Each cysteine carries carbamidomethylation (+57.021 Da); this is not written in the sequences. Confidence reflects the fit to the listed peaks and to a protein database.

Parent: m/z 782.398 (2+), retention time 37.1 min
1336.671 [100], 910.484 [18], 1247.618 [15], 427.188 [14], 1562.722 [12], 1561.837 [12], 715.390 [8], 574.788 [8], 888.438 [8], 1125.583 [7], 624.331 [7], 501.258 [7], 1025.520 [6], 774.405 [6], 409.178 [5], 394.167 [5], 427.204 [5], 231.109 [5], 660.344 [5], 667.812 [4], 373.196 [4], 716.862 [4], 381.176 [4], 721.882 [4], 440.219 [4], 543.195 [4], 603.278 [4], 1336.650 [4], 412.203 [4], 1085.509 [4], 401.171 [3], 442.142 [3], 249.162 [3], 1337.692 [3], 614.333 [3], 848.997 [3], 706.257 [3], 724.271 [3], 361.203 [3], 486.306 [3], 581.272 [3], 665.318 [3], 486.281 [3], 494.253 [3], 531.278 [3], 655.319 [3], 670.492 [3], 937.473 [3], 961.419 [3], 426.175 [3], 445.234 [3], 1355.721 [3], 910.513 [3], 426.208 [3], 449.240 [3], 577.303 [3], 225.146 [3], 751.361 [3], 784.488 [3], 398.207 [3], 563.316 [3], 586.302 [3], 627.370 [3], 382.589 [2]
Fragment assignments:
| m/z | ion |
|---|---|
| 440.22 | b4 |
| 449.24 | y4 |
| 586.30 | y5 |
| 716.86 | y13-H2O(2+) |
| 751.36 | b7 |
| 910.48 | y8 |
| 1025.52 | y9 |
| 1336.65 | y12 |
Candidate peptides:
1) INPDVDPQVHPYVA	0.85
Mods: none | Elemental formula: C71H106N18O22 | Theoretical neutral mass: 1562.7729 Da | Backbone bonds with an ion: 7 of 13 | Neutral mass: 1562.781 Da | Termini: one end was not made by the enzyme

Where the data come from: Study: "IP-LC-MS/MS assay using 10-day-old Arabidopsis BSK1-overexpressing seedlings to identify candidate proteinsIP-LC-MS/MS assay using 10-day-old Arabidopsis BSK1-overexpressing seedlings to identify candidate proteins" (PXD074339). The specimen is from Arabidopsis thaliana. The sample: material: seedlings; time: 10 days; extract: anti-GFP immunoprecipitation. The enzyme used for digestion was trypsin. The peptide ions were fragmented by CID; the mass spectrometer was timsTOF Pro.